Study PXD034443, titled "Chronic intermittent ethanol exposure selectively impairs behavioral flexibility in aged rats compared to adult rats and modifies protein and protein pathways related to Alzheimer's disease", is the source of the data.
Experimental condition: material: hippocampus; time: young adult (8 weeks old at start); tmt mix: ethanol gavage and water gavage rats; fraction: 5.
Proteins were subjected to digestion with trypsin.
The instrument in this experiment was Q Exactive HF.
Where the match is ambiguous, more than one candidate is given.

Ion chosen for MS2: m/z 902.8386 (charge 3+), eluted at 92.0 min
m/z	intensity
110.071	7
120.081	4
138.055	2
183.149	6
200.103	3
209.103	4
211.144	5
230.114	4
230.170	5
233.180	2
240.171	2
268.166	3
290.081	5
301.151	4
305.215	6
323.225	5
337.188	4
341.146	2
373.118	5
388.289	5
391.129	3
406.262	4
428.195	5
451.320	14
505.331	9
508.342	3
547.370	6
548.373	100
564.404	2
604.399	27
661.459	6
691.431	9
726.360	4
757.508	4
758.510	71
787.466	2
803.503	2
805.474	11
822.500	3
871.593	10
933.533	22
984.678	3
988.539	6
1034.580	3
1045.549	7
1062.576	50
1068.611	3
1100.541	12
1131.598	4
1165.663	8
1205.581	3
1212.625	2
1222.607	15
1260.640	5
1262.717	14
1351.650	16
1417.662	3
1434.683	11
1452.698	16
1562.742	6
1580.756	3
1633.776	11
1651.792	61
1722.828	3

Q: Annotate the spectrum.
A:
int(LP-28)	183.149
int(QA)	200.103
int(LP)	211.144
int(TQ)	230.114
int(EC(+57.02))	290.081
int(VSN)	301.151
intact tag	305.215
int(C(+57.02)ET-18)	373.118
int(C(+57.02)ET)	391.129
b1	406.262
y1	451.320
b2	505.331
y2	548.373
b3	604.399
y3	661.459
b4	691.431
y4	758.510
b5-18	787.466
b5	805.474
y5	871.593
b6	933.533
y6	984.678
a7	1034.580
b7-17	1045.549
b7	1062.576
b8-17	1205.581
b8	1222.607
b9	1351.650
b10-18	1434.683
b10	1452.698
b11-18	1562.742
b11	1580.756
b12-18	1633.776
b12	1651.792
b13	1722.828

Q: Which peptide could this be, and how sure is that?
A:
  (+304.21)-TVVSNQEC(+57.02)ETQAALLPLPK(+304.21), 99%

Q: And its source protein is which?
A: protein-serine/threonine phosphatase (Ssh2, A0ABK0L091), residues 1017 to 1035.